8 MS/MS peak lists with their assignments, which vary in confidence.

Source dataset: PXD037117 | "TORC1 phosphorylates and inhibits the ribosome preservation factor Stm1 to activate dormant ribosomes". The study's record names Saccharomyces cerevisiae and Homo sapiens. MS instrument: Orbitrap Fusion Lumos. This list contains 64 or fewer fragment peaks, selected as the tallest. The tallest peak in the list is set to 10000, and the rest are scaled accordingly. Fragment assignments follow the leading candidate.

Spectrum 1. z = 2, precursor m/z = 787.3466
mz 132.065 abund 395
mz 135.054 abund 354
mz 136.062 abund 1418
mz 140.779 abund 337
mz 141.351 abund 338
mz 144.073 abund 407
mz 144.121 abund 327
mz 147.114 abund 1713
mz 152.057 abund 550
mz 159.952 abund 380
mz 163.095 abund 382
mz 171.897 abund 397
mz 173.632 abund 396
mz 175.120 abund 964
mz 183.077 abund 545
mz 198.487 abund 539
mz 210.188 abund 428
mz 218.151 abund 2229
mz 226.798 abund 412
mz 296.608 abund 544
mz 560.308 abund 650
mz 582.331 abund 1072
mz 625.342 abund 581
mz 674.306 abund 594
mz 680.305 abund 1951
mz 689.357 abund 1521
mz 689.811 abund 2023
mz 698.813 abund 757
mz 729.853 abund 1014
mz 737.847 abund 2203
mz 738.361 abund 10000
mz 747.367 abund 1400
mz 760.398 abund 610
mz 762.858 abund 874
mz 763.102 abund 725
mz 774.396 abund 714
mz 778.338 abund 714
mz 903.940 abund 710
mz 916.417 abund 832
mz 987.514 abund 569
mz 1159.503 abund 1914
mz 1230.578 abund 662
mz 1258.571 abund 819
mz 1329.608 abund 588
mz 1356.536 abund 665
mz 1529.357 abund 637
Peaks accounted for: -
Candidates: unassigned

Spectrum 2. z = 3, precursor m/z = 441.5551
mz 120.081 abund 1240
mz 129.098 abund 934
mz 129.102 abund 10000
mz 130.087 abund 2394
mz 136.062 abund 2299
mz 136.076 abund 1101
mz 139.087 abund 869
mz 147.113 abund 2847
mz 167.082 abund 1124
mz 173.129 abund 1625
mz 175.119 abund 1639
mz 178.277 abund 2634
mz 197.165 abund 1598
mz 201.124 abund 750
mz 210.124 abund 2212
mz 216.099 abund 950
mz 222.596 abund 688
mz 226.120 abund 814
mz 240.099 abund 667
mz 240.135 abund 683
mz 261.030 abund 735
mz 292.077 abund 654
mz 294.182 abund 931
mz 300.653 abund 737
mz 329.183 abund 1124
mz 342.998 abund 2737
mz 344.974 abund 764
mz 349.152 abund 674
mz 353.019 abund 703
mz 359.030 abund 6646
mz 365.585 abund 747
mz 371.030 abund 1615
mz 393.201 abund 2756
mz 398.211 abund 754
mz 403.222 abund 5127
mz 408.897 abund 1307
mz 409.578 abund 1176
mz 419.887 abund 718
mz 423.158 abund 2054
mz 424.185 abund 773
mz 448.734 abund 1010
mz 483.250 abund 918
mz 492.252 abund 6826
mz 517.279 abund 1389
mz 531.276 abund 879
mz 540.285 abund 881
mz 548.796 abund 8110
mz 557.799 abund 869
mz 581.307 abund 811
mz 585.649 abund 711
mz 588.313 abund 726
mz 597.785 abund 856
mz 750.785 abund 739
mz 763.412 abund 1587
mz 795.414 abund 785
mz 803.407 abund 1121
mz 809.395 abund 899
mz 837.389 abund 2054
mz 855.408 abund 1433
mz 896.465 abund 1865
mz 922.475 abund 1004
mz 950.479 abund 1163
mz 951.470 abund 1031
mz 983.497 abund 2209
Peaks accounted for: {"y1+ +K": 147.11, "y2+ +F": 294.18, "y9++": 597.79, "y1-H2O+": 129.10, "y1-NH3+": 130.09, "y4-H3PO4+": 492.25, "y6-H3PO4+": 795.41, "y6-H3PO4++": 398.21, "y7-H3PO4+": 896.47, "y7-H3PO4++": 448.73, "y8-H3PO4+": 983.50, "y9-H3PO4++": 548.80, "parent-H3PO4+++": 408.90, "imm F": 120.08}
Candidates:
- KLSTFRES(ph)FK 75%
- KLST(ph)FRESFK 20%

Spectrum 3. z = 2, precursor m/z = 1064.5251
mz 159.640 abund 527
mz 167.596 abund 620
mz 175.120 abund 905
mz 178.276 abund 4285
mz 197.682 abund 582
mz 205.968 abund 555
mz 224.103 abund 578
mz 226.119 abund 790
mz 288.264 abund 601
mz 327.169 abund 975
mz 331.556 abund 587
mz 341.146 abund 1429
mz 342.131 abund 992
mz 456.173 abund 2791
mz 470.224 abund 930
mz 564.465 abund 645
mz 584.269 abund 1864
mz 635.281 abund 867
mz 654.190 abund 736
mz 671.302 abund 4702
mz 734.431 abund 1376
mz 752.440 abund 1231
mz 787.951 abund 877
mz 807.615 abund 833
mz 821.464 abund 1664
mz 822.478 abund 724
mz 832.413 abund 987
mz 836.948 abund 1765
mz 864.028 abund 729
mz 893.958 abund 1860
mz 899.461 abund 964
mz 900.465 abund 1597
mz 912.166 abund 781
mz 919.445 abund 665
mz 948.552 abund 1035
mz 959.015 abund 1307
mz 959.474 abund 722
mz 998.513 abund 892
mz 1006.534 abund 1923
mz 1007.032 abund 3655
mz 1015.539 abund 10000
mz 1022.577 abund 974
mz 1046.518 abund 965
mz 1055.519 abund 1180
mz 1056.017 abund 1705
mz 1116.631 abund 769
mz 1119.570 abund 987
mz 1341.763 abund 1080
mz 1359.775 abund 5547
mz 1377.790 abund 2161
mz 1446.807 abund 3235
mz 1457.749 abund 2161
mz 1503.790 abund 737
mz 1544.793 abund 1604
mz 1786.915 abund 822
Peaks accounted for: {"y7+": 832.41, "y8+ +S": 919.45, "y10+ +SL": 1119.57, "y13+ +PQL": 1457.75, "y14+ +S": 1544.79, "y15++ +K": 836.95, "b3+ +NPE": 341.15, "b4+ +D": 456.17, "b5+ +K": 584.27, "b6+ +S": 671.30, "y7-H3PO4+": 734.43, "y8-H3PO4+": 821.46, "y13-H3PO4+": 1359.78, "y14-H3PO4+": 1446.81, "y15-H3PO4++": 787.95, "y18-H2O++": 998.51, "b17-H3PO4+": 1786.92, "b17-H3PO4++": 893.96, "parent-H3PO4++": 1015.54, "parent-H2O++": 1055.52, "parent-NH3++": 1056.02, "int. PQ": 226.12, "int. PED": 342.13, "int. PEDK": 470.22, "y8-H3PO4+ M+1": 822.48}
Candidates:
- NPEDKSPQLSLSPRPAS(ph)PK 80%
- NPEDKSPQLSLS(ph)PRPASPK 15%

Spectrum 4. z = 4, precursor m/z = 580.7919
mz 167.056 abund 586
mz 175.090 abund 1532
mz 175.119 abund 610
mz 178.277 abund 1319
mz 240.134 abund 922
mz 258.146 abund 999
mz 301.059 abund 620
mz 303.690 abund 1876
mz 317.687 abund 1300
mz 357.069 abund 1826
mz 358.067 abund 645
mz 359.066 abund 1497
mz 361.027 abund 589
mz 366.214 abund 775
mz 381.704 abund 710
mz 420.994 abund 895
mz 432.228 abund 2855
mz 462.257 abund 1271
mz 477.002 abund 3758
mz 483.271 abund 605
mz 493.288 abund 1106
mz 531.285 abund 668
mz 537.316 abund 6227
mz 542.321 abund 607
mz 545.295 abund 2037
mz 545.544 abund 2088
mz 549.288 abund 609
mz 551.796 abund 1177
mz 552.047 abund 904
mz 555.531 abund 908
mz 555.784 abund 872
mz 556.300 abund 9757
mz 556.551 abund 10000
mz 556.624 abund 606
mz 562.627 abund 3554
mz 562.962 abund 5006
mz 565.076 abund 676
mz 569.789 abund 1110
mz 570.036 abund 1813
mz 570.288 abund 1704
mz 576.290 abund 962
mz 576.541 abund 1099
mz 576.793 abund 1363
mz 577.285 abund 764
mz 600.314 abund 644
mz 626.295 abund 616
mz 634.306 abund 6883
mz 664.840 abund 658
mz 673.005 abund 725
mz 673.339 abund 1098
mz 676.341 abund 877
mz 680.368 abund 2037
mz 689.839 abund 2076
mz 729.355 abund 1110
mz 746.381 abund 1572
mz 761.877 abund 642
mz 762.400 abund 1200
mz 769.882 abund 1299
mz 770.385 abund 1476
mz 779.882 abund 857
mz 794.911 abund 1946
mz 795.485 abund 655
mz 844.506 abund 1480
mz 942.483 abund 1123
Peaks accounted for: {"y4+": 462.26, "y5+ +D": 577.29, "y6+ +G": 634.31, "y7+ +K": 762.40, "y7++": 381.70, "y8++ +T": 432.23, "y12++": 689.84, "y13++ +I": 746.38, "y14++ +P": 794.91, "y15+++ +P": 562.63, "y19++++": 555.53, "b8+": 942.48, "b10++ +KE": 600.31, "b11++ +E": 664.84, "b12++ +E": 729.36, "b13++ +T": 779.88, "y2-H2O+": 258.15, "b5-H3PO4+": 537.32, "b6-H3PO4++": 317.69, "b7-H3PO4++": 366.21, "b8-H3PO4+": 844.51, "b12-H3PO4++": 680.37, "parent-H3PO4++++": 556.30, "parent-H2O++++": 576.29, "parent-NH3++++": 576.54, "y19++++ M+1": 555.78, "parent-H3PO4++++ M+1": 556.55, "y15+++ M+1": 562.96, "parent-NH3++++ M+1": 576.79}
Candidates:
- TPRIS(ph)PPIKEEETKGDSVEK 70%
- T(ph)PRISPPIKEEETKGDSVEK 30%

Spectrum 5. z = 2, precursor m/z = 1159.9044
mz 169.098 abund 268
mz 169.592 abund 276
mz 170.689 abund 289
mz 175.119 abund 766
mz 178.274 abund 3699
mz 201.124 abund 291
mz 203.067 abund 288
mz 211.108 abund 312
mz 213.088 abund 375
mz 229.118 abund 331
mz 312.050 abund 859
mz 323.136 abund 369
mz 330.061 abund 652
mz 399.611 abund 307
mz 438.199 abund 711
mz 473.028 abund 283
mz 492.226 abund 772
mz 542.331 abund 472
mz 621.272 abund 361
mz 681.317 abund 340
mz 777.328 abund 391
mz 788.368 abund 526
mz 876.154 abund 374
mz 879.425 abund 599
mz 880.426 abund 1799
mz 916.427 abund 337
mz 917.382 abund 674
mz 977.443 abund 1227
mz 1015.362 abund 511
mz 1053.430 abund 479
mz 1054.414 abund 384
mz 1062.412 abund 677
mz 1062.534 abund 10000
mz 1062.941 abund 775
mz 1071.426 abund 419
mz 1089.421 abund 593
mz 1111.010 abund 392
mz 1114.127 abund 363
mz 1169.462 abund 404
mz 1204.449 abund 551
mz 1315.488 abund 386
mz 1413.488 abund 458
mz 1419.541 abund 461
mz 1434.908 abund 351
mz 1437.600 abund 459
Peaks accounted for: -
Candidates: no confident match

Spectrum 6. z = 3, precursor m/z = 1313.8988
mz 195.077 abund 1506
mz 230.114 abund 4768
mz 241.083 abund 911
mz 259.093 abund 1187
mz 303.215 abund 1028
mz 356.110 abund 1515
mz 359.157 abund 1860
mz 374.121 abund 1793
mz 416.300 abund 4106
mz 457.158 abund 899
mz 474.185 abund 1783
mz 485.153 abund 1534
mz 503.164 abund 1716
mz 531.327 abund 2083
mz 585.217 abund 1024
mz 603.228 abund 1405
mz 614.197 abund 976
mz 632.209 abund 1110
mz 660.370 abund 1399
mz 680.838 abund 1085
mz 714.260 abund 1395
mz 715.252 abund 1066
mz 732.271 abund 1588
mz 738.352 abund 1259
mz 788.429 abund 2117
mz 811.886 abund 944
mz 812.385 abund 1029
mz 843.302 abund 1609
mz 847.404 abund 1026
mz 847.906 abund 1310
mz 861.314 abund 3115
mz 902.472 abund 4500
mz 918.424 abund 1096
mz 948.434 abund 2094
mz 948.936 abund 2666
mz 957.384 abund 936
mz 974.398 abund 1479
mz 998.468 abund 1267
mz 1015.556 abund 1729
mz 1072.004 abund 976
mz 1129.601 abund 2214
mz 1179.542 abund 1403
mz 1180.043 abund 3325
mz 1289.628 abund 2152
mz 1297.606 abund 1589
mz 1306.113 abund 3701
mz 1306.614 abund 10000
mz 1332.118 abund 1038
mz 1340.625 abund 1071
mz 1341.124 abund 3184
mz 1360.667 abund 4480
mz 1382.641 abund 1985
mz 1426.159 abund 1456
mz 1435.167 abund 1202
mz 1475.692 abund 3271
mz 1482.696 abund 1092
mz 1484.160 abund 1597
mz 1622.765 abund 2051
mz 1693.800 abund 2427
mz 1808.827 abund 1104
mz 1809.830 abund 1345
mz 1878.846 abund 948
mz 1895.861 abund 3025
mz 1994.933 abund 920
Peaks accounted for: {"y2+ +RK": 303.22, "y3+ +L": 416.30, "y4+ +D": 531.33, "y5+ +E": 660.37, "y6+ +Q": 788.43, "y7+ +N": 902.47, "y8+ +L": 1015.56, "y9+ +N": 1129.60, "y10+ +C(cam)": 1289.63, "y11+ +A": 1360.67, "y11++": 680.84, "y12+ +D": 1475.69, "y12++": 738.35, "y13+ +F": 1622.77, "y13++": 811.89, "y14+ +A": 1693.80, "y14++": 847.40, "y15+ +D": 1808.83, "y16+ +S": 1895.86, "y16++": 948.43, "y17+ +V": 1994.93, "y20++ +SEF": 1179.54, "y23++ +PGV": 1306.11, "b2+ +TQ": 230.11, "b3+ +E": 359.16, "b4+ +D": 474.19, "b5+ +E": 603.23, "b6+ +E": 732.27, "b7+ +E": 861.31, "b8+ +I": 974.40, "y16-NH3+": 1878.85, "y23-NH3++": 1297.61, "y24-H3PO4++": 1340.63, "b4-NH3+": 457.16, "b5-H2O+": 585.22, "b6-H2O+": 714.26, "b7-H2O+": 843.30, "int. EE-H2O": 241.08, "int. EE": 259.09, "int. EDE-H2O": 356.11, "int. EDE": 374.12, "int. EDEE": 503.16, "b6-H2O+ M+1": 715.25, "y13++ M+1": 812.39, "y14++ M+1": 847.91, "y16++ M+1": 948.94, "y20++ M+1": 1180.04, "y23++ M+1": 1306.61, "y24-H3PO4++ M+1": 1341.12, "y15+ M+1": 1809.83}
Candidates:
- TQEDEEEISTS(ph)PGVSEFVSDAFDAC(cam)NLNQEDLRK 95%
Calculated mass: 3938.6677 Da
Matched intensity: 86%

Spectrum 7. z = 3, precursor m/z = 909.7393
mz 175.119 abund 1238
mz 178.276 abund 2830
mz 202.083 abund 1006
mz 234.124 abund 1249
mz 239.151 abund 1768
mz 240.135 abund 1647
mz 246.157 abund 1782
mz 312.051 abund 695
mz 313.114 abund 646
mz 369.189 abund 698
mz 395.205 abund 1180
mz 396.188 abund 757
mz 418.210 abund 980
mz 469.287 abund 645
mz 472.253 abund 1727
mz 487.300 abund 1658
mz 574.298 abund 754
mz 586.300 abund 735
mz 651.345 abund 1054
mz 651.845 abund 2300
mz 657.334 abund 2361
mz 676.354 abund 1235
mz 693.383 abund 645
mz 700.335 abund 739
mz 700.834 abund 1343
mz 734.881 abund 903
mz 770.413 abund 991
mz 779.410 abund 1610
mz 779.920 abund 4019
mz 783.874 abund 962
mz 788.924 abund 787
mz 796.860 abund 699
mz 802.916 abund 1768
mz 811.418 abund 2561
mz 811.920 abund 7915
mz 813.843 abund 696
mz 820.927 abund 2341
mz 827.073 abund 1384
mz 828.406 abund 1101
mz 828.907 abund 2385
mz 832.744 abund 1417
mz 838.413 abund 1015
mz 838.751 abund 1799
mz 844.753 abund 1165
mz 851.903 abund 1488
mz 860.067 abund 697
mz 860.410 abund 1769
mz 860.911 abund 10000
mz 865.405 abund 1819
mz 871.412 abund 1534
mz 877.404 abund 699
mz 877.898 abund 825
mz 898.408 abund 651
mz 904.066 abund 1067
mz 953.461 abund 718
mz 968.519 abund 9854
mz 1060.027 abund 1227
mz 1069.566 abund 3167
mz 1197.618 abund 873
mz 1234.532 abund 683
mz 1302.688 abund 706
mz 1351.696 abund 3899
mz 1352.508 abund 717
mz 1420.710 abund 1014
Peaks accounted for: {"y1+ +R": 175.12, "y2+ +A": 246.16, "y4+ +PE": 472.25, "y6+ +GQ": 657.33, "y7+ +L": 770.41, "y9+ +PT": 968.52, "y10+ +T": 1069.57, "y11+ +Q": 1197.62, "y13+ +PG": 1351.70, "y13++": 676.35, "y14-H3PO4+": 1420.71, "y20-H3PO4++": 1060.03, "b2-H2O+": 239.15, "b2-NH3+": 240.14, "parent-NH3+++": 904.07}
Candidates:
- QKSS(ph)PVNNHHS(ph)PGQTPTLGQPEAR 75%
- QKS(ph)SPVNNHHS(ph)PGQTPTLGQPEAR 20%

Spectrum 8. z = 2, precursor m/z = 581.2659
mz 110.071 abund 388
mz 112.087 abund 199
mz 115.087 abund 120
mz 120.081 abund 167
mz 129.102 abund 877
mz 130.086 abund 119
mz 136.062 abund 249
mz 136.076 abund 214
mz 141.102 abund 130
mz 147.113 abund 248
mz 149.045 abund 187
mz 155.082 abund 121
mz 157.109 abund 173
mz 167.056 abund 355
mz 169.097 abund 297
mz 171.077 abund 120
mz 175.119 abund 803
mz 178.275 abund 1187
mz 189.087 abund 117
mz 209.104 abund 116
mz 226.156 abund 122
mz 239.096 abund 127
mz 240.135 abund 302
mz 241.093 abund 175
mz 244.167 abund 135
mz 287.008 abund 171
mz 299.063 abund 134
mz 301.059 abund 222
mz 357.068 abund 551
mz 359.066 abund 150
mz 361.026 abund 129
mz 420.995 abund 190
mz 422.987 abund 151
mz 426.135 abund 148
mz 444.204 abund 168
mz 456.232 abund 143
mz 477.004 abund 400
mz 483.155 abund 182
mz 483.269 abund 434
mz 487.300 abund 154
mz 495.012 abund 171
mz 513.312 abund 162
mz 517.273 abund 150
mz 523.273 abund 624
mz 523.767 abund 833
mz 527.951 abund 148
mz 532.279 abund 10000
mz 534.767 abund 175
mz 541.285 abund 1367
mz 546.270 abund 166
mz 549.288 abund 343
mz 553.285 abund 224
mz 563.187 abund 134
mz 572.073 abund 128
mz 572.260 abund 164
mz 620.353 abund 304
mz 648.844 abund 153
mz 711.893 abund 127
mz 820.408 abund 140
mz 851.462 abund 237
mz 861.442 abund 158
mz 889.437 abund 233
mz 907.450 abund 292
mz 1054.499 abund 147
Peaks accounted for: {"y1+ +R": 175.12, "y5+": 620.35, "y1-H2O+": 157.11, "y7-H3PO4+": 820.41, "y8-H3PO4+": 907.45, "b4-H3PO4+": 444.20, "b8-H3PO4+": 889.44, "parent-H3PO4++": 532.28, "parent-H2O++": 572.26, "imm R-NH3": 112.09, "imm F": 120.08}
Candidates:
- RSMS(ph)FQGIR 80%
- RS(ph)MSFQGIR 20%